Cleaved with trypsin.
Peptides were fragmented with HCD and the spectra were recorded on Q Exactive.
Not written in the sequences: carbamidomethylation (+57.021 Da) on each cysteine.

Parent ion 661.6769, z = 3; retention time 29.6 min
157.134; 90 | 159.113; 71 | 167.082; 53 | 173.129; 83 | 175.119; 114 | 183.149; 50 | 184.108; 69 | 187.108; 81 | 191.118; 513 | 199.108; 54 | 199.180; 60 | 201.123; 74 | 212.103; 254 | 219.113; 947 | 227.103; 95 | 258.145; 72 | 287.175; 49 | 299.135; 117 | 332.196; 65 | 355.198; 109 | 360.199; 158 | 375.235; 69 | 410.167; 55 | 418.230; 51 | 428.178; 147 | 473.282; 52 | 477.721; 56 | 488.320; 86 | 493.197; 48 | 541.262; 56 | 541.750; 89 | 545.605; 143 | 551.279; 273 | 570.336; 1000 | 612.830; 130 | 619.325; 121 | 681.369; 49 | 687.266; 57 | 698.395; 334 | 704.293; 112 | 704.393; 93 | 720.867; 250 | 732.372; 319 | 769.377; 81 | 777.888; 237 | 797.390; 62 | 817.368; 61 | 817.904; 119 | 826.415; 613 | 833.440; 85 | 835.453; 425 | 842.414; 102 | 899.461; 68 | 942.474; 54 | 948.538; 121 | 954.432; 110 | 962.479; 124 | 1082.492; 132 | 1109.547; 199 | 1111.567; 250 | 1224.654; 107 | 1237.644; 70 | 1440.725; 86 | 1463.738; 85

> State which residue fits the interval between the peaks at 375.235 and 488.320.
The separation is 113.085, consistent with leucine or isoleucine (L/I) at residue mass 113.084.

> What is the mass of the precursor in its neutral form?
That works out to 1982.009 Da: (m/z − 1.00728) × 3.

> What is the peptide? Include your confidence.
  VSIGYPEKFEESEILSR, 99%

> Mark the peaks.
  159.113 a2
  175.119 y1
  187.108 b2
  375.235 y3
  488.320 y4
  619.325 y10^2+
  704.393 y6
  732.372 y12^2+
  833.440 y7
  842.414 y14^2+
  942.474 y16^2+
  962.479 y8
  1109.547 y9
  1237.644 y10
  1463.738 y12

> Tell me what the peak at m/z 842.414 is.
The peak at m/z 842.414 is y14^2+: the last 14 residues (GYPEKFEESEILSR), charge 2+.